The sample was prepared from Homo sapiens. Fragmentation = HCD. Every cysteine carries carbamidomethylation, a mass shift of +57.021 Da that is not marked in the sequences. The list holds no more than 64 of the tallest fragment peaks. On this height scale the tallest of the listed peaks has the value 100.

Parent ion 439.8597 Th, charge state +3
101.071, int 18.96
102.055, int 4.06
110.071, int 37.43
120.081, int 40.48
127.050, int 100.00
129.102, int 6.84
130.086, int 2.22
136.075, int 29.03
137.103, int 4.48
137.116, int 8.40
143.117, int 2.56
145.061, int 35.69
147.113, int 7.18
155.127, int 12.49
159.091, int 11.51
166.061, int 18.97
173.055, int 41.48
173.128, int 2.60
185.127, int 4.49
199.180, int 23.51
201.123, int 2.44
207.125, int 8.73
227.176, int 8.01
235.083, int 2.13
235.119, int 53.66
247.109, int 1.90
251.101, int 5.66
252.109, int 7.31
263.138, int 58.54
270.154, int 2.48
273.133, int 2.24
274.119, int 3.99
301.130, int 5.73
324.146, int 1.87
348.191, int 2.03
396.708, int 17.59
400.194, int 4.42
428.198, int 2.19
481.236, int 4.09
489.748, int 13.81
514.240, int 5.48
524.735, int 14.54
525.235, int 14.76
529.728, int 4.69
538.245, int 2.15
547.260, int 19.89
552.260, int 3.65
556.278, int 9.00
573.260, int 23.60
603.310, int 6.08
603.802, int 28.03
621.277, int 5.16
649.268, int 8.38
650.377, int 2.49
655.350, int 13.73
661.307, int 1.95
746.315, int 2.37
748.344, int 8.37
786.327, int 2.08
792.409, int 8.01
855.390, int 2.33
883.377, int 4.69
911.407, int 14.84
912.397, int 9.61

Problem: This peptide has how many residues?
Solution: Residues: 11.

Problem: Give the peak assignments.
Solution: 110.071 = H immonium, 120.081 = F immonium, 136.075 = Y immonium, 145.061 = a2, 173.055 = b2, 263.138 = y2, 400.194 = y3, 514.240 = y4, 524.735 = y8^2, 525.235 = y8^2 M+1, 573.260 = y9^2, 661.307 = y5, 748.344 = y6, 911.407 = y7

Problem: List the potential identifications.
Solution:
  GDPHYSFNHPF (very strong)

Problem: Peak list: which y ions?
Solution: y2, y3, y4, y5, y6, y7, y8 and y9.